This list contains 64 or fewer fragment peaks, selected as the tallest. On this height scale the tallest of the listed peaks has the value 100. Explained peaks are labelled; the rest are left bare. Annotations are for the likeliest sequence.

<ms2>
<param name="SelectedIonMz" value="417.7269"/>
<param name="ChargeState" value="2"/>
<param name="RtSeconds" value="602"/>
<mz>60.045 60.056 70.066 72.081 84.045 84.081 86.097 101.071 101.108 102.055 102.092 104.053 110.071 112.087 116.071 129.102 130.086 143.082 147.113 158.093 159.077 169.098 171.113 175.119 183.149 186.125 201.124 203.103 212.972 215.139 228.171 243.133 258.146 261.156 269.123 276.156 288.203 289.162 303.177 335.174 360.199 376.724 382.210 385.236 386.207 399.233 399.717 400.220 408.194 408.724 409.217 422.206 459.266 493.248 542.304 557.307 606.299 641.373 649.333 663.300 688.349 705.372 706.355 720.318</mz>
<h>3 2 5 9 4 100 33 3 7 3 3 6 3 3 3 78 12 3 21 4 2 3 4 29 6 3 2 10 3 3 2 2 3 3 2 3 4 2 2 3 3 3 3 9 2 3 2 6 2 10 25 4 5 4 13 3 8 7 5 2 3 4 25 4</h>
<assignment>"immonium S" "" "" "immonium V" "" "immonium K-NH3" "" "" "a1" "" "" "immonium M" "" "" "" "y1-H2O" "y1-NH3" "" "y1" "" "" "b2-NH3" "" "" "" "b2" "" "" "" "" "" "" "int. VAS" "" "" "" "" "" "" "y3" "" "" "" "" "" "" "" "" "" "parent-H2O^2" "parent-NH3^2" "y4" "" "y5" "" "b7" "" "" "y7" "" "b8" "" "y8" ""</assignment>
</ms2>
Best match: KGGVASGMK
Estimated probability: 99%
Elemental formula: C34H63N11O11S
Theoretical neutral mass: 833.4429 Da
Intensity explained: 59%
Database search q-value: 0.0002
Stretches of unproven order: G3-V4
Probably co-isolated: KVM[Oxidation]VANR/2 at m/z 417.24, with y1 175.119, b2 228.171, y2 289.162, y3 360.199, y4 459.266, y5 606.299, y6 705.372

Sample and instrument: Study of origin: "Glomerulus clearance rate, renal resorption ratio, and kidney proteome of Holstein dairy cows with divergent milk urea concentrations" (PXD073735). Sample: Bos taurus. Conditions of this sample: strain: German Holstein; material: kidney cortex and medulla; medium: total mixed ration, 15% crude protein. Digestion of the proteins employed trypsin. The mass spectrometer used for acquisition was Q Exactive HF.